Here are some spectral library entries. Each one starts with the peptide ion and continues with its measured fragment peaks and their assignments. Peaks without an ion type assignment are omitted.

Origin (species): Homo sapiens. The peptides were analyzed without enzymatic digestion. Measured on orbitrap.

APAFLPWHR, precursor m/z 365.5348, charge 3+
86.097	499	imm L/I
120.081	999	imm F
141.102	182	a2
156.593	30	y2++
159.092	76	imm W
169.097	160	b2
175.119	126	y1
191.118	106	int AF-CO
219.113	150	int AF
233.166	124	int FL-CO
261.161	24	int FL
312.178	197	y2
316.166	143	int PAF
354.701	49	y5++
429.250	64	int PAFL
463.757	23	y7++
498.255	146	y3
526.306	28	int PAFLP
595.310	890	y4
708.396	105	y5
855.461	48	y6
1023.553	195	y8
Reliability: 99%

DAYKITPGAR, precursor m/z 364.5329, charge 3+
84.081	285	imm K-NH3
86.097	86	imm L/I
88.040	38	a1
136.076	194	imm Y
155.082	21	int PG
158.093	23	y1-NH3
159.076	256	a2
175.119	107	y1
187.072	103	b2
251.142	34	y5++
303.177	133	y3
350.136	33	b3
383.202	60	y4-NH3
400.231	999	y4
405.249	39	int YKI
444.259	24	y8-H2O++
483.271	27	y5-H2O
501.277	146	y5
506.297	23	int YKIT
563.317	140	a5
591.311	25	b5
596.351	22	y6-H2O
614.361	24	y6
724.445	55	y7-H2O
Reliability: 99%

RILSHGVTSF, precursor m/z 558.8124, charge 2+
86.097	71	imm L/I
110.072	32	imm H
120.081	78	imm F
161.092	32	int TS-CO
166.086	90	y1
171.076	20	int TS-H2O
189.087	102	int TS
201.124	20	int LS
253.119	90	y2
324.186	12	b6-NH3++
336.156	19	y3-H2O
354.167	37	y3
383.277	13	b3
470.310	36	b4
579.375	99	a5
607.367	306	b5
664.393	999	b6
735.464	518	a7
763.459	557	b7
846.499	448	b8-H2O
864.505	213	b8
933.529	94	b9-H2O
951.541	113	b9
1116.620	290	p
Reliability: 99%

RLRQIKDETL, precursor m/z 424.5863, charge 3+
102.056	56	imm E
132.102	304	y1
233.151	97	y2
334.221	44	b5++
447.273	54	b7-NH3++
511.792	34	b8-NH3++
795.537	113	b6
910.560	813	b7
1011.611	354	a8
1039.604	498	b8
1112.658	999	a9
1122.639	987	b9-H2O
1140.653	481	b9
1271.747	662	p
Reliability: 98%